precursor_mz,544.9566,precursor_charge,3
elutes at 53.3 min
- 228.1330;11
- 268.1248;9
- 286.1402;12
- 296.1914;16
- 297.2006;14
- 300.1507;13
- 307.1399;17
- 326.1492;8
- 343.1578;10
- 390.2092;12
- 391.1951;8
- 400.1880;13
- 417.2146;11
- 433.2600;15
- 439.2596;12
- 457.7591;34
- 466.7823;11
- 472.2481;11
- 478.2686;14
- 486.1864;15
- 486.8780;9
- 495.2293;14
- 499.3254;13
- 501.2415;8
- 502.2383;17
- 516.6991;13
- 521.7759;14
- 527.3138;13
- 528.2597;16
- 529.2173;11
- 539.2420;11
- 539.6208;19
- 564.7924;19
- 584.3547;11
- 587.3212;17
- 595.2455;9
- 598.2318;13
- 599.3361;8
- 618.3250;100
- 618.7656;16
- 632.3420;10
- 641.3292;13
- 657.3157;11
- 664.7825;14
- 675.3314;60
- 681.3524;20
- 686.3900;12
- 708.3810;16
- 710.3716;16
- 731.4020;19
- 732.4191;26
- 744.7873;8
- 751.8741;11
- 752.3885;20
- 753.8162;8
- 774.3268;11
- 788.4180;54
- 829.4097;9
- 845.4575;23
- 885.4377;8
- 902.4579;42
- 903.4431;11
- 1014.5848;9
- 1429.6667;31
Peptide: FGKGEVINLEGVGADK [probable]
Modifications: none | Molecular formula: C72H117N19O24 | Theoretical neutral mass: 1631.8519 Da | Error: -2.4 ppm | Order not fixed by the main ion series: F1-G4, E5-V6, E10-K16
Identified fragments: 228.1330 int. VGA | 286.1402 int. GEV | 390.2092 b4 | 472.2481 y5-NH3 | 501.2415 b5-H2O | 502.2383 b5-NH3 | 618.3250 b6 | 657.3157 y7-H2O | 675.3314 y7 | 731.4020 b7 | 788.4180 y8 | 845.4575 b8 | 885.4377 y9-NH3 | 902.4579 y9

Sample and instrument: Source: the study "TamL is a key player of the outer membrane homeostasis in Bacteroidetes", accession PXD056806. This sample is of Flavobacterium johnsoniae origin. The proteins were cleaved with trypsin. Analysis was carried out on timsTOF Pro.